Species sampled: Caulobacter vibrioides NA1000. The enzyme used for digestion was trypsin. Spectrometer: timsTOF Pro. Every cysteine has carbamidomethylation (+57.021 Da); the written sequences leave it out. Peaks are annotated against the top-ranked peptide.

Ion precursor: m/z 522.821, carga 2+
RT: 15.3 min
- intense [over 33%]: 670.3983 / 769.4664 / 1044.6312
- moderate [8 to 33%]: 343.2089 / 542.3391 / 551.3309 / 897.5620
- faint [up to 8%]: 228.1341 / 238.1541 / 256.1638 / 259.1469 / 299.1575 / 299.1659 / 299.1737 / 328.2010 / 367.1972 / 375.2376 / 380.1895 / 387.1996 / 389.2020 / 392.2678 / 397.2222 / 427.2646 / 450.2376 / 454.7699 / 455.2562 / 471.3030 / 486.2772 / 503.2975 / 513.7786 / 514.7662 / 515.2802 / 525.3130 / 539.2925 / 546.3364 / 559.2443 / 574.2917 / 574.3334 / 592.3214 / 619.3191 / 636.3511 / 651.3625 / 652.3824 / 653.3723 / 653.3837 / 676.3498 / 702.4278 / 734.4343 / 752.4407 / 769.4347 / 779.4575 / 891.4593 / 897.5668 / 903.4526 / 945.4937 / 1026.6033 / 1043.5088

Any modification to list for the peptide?
None to report.

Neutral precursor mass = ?
1043.627 Da, found by subtracting 1.00728 from the m/z and multiplying the difference by 2.

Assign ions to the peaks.
343.2089 (y3); 471.3030 (y4); 542.3391 (y5); 670.3983 (y6); 769.4664 (y7); 897.5620 (y8); 375.2376 (b3); 503.2975 (b4); 574.3334 (b5); 702.4278 (b6); 525.3130 (y5-NH3); 653.3723 (y6-NH3); 752.4407 (y7-NH3); 259.1469 (b2-NH3); 546.3364 (a5); 1044.6312 (p); 228.1341 (int(VQ)); 427.2646 (int(KVQA))

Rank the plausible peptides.
FKVQAKPAR (prob. 0.99)

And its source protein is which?
DNA-binding protein HU (CCNA_02416, A0A0H3CAE3), residues 51 to 59.